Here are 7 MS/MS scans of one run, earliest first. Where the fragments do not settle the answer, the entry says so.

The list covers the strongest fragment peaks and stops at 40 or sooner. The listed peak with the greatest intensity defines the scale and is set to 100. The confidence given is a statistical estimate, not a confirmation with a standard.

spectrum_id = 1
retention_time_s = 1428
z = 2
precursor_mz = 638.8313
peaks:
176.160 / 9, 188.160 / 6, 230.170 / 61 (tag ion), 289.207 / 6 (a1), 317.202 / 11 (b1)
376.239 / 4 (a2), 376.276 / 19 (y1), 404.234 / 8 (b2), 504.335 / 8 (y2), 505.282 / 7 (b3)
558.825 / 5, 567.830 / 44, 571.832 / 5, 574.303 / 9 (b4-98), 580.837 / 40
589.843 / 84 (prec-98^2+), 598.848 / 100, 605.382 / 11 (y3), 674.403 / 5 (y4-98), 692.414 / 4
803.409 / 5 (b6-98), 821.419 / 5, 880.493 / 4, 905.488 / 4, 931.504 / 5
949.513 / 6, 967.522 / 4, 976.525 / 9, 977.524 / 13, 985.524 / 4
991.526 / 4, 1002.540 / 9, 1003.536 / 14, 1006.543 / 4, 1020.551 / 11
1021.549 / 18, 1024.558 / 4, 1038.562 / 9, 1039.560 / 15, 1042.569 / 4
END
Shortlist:
- (+229.16)-SSTS(+79.97)TQK(+229.16) | moderate, 65%
- (+229.16)-SST(+79.97)STQK(+229.16) | very low, 25%
Too few site-determining ions to place the modification firmly.
Source protein: Peroxiredoxin (PF3D7_1027300, Q8IJD0)
Position in protein: 216-222

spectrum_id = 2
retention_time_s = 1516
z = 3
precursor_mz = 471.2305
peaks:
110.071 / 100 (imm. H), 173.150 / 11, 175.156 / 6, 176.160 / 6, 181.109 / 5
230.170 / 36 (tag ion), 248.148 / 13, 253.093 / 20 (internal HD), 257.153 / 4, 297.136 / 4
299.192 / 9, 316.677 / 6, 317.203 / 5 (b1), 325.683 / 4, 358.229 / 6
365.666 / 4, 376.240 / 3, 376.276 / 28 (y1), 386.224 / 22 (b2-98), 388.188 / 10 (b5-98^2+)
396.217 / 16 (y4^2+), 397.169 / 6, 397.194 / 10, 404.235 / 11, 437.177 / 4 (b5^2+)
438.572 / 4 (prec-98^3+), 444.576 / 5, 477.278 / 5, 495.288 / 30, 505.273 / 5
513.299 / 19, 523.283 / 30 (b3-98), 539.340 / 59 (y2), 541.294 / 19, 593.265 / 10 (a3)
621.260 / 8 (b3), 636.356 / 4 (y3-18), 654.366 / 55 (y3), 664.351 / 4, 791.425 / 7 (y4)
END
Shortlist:
- (+229.16)-SS(+79.97)HHDYK(+229.16) | low, 55%
- (+229.16)-S(+79.97)SHHDYK(+229.16) | low, 40%
Too few site-determining ions to place the modification firmly.
Source protein: Uncharacterized protein (PF3D7_1344700, A0A5K1K8X4)
Position in protein: 1195-1201

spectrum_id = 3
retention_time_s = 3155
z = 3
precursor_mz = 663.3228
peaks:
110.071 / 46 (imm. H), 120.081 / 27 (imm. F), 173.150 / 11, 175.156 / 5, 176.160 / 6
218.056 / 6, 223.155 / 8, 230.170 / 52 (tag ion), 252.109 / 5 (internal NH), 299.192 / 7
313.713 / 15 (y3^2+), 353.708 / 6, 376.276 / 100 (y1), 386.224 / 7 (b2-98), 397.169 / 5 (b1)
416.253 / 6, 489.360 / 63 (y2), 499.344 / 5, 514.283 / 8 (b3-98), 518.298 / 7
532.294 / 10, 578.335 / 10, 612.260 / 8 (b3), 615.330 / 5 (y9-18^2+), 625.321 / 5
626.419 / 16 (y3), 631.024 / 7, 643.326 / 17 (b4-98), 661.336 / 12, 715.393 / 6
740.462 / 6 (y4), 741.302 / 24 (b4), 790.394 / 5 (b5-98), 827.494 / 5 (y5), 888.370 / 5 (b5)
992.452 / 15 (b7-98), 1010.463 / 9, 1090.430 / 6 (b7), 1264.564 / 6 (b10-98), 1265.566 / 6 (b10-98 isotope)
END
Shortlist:
- (+229.16)-S(+79.97)SQEFSDASNHIK(+229.16) | very high, 98%
PTMs: a TMT 6/10/11-plex tag on the N-terminus, phosphorylation on S1 and a TMT 6/10/11-plex tag on K13
Formula: C76[13C]8H133N20[15N]2O31P
Precursor error: +0.6 ppm
Matched intensity: 78%
Source protein: Multidrug resistance protein 2 (PF3D7_1447900, Q8IKZ6)
Position in protein: 971-983

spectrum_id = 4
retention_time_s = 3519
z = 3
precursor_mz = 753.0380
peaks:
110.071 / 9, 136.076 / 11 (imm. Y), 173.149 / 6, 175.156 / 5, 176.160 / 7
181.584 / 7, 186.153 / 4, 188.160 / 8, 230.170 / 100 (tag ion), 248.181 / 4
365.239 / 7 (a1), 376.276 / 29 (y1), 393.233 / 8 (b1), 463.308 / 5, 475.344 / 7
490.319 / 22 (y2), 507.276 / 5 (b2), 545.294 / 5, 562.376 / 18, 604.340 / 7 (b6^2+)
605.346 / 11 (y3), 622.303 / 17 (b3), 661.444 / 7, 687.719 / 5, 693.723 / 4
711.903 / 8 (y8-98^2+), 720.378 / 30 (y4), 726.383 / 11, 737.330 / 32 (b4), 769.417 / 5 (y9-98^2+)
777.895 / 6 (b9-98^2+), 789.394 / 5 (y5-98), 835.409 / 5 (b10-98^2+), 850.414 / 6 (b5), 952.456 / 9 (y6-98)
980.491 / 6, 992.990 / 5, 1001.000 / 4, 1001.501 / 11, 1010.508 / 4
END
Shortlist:
- (+229.16)-YNDDIK(+229.16)YS(+79.97)DDNK(+229.16) | very high, 99%
PTMs: a TMT 6/10/11-plex tag on the N-terminus, a TMT 6/10/11-plex tag on K6, phosphorylation on S8 and a TMT 6/10/11-plex tag on K12
Formula: C87[13C]12H153N19[15N]3O35P
Precursor error: +0.1 ppm
Matched intensity: 70%
Source protein: AP2 domain transcription factor AP2Tel (PF3D7_0622900, C6KT65)
Position in protein: 1027-1038

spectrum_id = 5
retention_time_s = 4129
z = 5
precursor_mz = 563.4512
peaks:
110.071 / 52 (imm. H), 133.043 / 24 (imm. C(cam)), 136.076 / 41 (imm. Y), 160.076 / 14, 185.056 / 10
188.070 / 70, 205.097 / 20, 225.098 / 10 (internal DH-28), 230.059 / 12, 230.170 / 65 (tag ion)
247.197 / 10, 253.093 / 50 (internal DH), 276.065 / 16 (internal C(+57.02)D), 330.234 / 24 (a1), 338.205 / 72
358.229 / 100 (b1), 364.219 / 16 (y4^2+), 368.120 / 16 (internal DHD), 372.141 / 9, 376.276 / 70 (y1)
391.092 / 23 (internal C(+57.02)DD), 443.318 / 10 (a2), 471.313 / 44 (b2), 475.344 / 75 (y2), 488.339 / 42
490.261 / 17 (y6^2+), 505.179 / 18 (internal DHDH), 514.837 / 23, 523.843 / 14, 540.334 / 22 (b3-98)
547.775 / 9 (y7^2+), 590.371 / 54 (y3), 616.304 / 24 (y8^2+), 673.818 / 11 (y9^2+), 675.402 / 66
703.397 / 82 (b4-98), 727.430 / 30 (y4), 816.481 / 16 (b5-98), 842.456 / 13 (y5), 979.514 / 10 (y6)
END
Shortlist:
- (+229.16)-QIS(+79.97)YLC(+57.02)DDYDHDHDHDVK(+229.16) | very high, 99%
PTMs: a TMT 6/10/11-plex tag on the N-terminus, phosphorylation on S3, carbamidomethylation on C6 and a TMT 6/10/11-plex tag on K18
Formula: C112[13C]8H176N29[15N]2O43PS
Precursor error: -0.3 ppm
Matched intensity: 72%
Source protein: Protein transport protein SEC7, putative (PF3D7_1442900, Q8IL42)
Position in protein: 165-182

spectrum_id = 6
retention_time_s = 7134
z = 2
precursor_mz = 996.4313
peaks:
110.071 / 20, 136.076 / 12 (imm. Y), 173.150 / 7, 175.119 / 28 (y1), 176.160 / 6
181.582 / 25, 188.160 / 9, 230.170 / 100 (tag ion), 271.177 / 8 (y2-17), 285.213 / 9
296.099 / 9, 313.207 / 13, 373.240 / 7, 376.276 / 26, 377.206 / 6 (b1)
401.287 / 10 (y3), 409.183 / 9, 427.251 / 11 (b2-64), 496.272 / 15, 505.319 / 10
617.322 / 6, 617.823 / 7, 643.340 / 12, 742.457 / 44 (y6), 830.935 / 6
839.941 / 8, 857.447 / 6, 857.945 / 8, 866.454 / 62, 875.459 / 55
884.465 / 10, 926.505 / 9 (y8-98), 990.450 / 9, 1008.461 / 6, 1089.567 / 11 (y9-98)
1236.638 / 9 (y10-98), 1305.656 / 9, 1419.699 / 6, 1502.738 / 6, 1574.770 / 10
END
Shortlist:
- (+229.16)-M(+15.99)NS(+79.97)FYS(+79.97)DNNIIIR | very high, 99%
PTMs: a TMT 6/10/11-plex tag on the N-terminus, oxidation on M1, phosphorylation on S3 and phosphorylation on S6
Formula: C77[13C]4H129N20[15N]O31P2S
Precursor error: +0.8 ppm
Matched intensity: 39%
Source protein: Uncharacterized protein (PF3D7_0730500, Q8IBF4)
Position in protein: 1013-1025

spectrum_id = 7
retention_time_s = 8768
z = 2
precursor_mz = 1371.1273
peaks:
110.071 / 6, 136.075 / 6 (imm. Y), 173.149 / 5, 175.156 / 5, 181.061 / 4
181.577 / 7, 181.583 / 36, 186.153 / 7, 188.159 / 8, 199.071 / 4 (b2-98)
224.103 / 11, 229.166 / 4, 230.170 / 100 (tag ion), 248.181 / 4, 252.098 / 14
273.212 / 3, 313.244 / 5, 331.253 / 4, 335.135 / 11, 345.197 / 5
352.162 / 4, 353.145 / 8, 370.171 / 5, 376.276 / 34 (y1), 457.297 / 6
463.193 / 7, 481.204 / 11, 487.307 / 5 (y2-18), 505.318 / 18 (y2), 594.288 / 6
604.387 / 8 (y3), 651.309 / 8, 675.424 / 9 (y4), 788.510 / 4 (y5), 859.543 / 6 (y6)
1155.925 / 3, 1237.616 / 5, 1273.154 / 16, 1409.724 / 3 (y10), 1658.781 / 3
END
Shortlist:
- (+42.01)-S(+79.97)SATQLGIS(+79.97)EREYEEALAVEK(+229.16) | very low, 30%
- (+42.01)-SS(+79.97)ATQLGIS(+79.97)EREYEEALAVEK(+229.16) | very low, 15%
- (+42.01)-S(+79.97)SAT(+79.97)QLGISEREYEEALAVEK(+229.16) | very low, 15%
- (+42.01)-SS(+79.97)AT(+79.97)QLGISEREYEEALAVEK(+229.16) | very low, 5%
- anything else | very low, 35%
Too few site-determining ions to place the modification firmly.

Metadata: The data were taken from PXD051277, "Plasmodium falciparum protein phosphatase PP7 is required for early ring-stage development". Source organism: Plasmodium falciparum 3D7. Conditions of this sample: strain: 3D7 DiCre PP7-HA:loxP; material: schizonts (saponin-lysed parasite pellet); medium: RPMI 1640 with Albumax II in human erythrocytes; extract: SMOAC phosphopeptide enrichment, basic reversed-phase fractionation; tmt channels: vehicle (DMSO) vs rapamycin-induced PP7 disruption, 5 each; fraction: fraction 4. The peptides result from digestion with trypsin. MS/MS on Orbitrap Eclipse, fragmentation by HCD.